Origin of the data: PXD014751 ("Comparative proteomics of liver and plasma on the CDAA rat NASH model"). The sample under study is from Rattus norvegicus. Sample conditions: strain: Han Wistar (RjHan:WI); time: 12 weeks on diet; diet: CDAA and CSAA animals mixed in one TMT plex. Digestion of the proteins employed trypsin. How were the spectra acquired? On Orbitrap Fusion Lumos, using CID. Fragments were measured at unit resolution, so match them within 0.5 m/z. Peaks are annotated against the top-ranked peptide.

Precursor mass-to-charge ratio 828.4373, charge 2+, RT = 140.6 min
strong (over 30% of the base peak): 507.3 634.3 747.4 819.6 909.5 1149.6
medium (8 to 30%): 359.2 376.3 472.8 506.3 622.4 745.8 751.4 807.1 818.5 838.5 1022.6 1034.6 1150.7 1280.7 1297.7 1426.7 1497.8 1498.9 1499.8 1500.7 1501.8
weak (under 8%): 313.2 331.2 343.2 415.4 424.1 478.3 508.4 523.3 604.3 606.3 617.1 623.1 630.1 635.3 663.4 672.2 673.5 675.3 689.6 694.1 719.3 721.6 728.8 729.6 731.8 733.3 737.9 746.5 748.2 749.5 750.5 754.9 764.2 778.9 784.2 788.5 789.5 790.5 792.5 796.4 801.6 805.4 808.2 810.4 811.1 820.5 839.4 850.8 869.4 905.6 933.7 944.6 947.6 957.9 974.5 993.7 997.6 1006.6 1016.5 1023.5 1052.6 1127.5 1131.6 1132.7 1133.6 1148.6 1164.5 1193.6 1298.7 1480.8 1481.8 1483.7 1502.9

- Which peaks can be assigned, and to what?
  376.3	y1 +K(+229.16)
507.3	y2 +M
622.4	y3 +D
751.4	y4 +E
838.5	y5 +S
909.5	y6 +A
1022.6	y7 +L
1297.7	y9 +FQ
359.2	b1 +(+229.16)-E
506.3	b2 +F
634.3	b3 +Q
747.4	b4 +L
818.5	b5 +A
905.6	b6 +S
1034.6	b7 +E
1149.6	b8 +D
733.3	y4-H2O
1133.6	y8-NH3
801.6	b5-NH3
1016.5	b7-H2O
1131.6	b8-H2O
331.2	a1
478.3	a2
606.3	a3
790.5	a5
1006.6	a7
1280.7	b9 or y9-NH3
819.6	precursor-H2O++
508.4	y2 isotope
635.3	b3 isotope
839.4	y5 isotope
1023.5	y7 isotope
1298.7	y9 isotope

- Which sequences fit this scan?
  (+229.16)-EFQLASEDMK(+229.16), 0.99

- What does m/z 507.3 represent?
  mz=507.3; ion=y2; description=the last 2 residues (MK), charge 1+

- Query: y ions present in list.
  y1, y2, y3, y4, y5, y6, y7 and y9.